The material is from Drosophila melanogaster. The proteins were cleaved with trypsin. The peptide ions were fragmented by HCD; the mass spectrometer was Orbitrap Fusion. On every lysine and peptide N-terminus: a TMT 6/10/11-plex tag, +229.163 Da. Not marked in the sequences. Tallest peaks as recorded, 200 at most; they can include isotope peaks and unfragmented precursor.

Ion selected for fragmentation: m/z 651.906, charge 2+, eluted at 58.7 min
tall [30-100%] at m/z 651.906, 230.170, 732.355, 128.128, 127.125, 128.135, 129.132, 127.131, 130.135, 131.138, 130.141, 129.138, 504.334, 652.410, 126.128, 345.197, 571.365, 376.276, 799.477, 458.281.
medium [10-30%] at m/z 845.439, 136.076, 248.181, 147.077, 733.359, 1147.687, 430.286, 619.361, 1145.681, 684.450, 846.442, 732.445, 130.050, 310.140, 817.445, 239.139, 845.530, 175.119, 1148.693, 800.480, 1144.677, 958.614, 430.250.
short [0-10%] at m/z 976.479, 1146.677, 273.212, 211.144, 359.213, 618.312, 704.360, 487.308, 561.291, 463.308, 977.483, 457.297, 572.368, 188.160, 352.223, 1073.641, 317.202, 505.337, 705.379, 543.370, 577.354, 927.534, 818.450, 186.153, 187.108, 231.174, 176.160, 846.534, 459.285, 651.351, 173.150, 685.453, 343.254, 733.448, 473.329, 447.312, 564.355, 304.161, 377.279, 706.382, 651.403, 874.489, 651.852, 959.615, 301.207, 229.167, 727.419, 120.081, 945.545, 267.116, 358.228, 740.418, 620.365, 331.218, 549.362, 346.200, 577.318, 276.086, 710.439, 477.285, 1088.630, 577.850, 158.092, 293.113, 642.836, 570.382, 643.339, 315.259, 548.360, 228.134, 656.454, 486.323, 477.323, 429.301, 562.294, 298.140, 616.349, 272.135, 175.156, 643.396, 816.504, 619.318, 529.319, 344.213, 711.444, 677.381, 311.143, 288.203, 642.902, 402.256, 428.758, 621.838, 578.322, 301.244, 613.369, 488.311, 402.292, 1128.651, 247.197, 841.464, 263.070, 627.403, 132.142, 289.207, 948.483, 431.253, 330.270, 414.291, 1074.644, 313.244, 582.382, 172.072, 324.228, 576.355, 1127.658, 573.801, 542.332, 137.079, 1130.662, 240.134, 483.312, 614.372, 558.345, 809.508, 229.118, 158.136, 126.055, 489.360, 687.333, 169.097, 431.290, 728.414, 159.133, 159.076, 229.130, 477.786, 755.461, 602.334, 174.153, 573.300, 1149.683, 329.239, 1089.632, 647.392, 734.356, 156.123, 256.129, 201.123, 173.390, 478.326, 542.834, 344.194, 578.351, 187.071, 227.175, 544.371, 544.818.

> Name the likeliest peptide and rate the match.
{"DILIDQK": "99%"}

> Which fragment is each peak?
precursor 2+ at 651.906; whole tag at 230.170; reporter ion at 128.128; reporter ion at 127.125; reporter ion at 128.135; reporter ion at 129.132; reporter ion at 127.131; reporter ion at 130.135; reporter ion at 131.138; reporter ion at 130.141; reporter ion at 129.138; y2 at 504.334; precursor 2+ M+1 at 652.410; reporter ion at 126.128; b1 at 345.197; b3 at 571.365; y1 at 376.276; b5 at 799.477; b2 at 458.281; a2 at 430.286; y3 at 619.361; b4 at 684.450; y4 at 732.445; y5 at 845.530; b5 M+1 at 800.480; y6 at 958.614; y2-NH3 at 487.308; b3 M+1 at 572.368; a1 at 317.202; y2 M+1 at 505.337; a3 at 543.370; b6 at 927.534; whole tag M+1 at 231.174; y5 M+1 at 846.534; b2 M+1 at 459.285; b4 M+1 at 685.453; y4 M+1 at 733.448; y1 M+1 at 377.279; y6 M+1 at 959.615; y3 M+1 at 620.365; b1 M+1 at 346.200; a4 at 656.454; y2-H2O at 486.323; precursor-NH3 2+ at 643.396; precursor-H2O 2+ at 642.902; y2-NH3 M+1 at 488.311; reporter ion M+1 at 132.142; a2 M+1 at 431.290; y3-NH3 at 602.334; a3 M+1 at 544.371